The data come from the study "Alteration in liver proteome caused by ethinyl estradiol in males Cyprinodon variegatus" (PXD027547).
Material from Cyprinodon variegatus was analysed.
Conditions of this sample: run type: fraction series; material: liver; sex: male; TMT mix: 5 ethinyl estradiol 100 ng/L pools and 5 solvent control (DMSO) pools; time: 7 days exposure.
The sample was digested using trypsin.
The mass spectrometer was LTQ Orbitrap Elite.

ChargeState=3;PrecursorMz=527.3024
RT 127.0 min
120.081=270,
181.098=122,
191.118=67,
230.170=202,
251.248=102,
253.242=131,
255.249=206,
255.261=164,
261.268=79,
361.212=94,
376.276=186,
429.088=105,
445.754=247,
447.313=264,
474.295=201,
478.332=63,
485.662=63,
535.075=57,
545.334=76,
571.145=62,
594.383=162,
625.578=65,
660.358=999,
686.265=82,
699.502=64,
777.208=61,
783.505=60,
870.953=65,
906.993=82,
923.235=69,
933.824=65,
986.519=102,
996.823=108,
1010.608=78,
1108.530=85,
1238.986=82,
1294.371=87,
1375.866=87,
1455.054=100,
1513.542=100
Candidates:
- (+229.16)-MLADPTGAFAK(+229.16), high
PTMs: a TMT 6/10/11-plex tag on the N-terminus and a TMT 6/10/11-plex tag on K11
Matched intensity: 48%
Source protein: Peroxiredoxin-5 (A0A3Q2E111)
Position in protein: 124-134
Species: Cyprinodon variegatus
Precursor neutral mass: 1578.885 Da
Order not shown by the fragments: P5-A8
Identified fragments: 376.276: y1 | 447.313: y2 | 594.383: y3 | 361.212: b1 | 474.295: b2 | 545.334: b3 | 660.358: b4 | 986.519: b8 | 120.081: F immonium | 230.170: cleaved tag